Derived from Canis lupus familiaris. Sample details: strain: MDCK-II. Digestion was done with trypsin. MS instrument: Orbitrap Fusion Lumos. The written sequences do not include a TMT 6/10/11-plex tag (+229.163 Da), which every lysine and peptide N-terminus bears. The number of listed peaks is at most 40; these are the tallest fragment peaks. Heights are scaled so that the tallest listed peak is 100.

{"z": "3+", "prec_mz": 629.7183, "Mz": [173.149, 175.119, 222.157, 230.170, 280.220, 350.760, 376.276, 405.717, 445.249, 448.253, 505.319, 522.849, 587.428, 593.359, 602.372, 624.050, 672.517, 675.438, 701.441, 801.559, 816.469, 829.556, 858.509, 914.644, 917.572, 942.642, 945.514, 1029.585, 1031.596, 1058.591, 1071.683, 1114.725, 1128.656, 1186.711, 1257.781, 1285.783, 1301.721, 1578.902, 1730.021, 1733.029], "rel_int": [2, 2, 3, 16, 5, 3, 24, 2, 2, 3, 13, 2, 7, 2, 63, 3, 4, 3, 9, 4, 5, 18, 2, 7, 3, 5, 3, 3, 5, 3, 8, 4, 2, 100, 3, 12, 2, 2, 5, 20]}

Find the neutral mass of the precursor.
Mass (neutral) 1886.133 Da, computed as (m/z − 1.00728) × 3.

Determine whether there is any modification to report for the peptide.
No, none to report.

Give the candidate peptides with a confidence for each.
KIELEDVPEK - confident, 99%

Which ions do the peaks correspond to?
376.276 = y1, 505.319 = y2, 602.372 = y3, 701.441 = y4, 816.469 = y5, 945.514 = y6, 1058.591 = y7, 587.428 = b1, 350.760 = b2++, 829.556 = b3, 942.642 = b4, 1071.683 = b5, 1186.711 = b6, 1285.783 = b7, 672.517 = a2, 801.559 = a3, 914.644 = a4, 1257.781 = a7, 624.050 = precursor-NH3+++, 230.170 = tag ion

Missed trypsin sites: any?
1 left uncut: after K1.

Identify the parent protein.
mRNA cap guanine-N(7) methyltransferase (RNMT, A0A8C0SFE4), residues 129 to 138.

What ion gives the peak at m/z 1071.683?
Peak m/z 1071.683 -> b5: the first 5 residues (KIELE), charge 1+.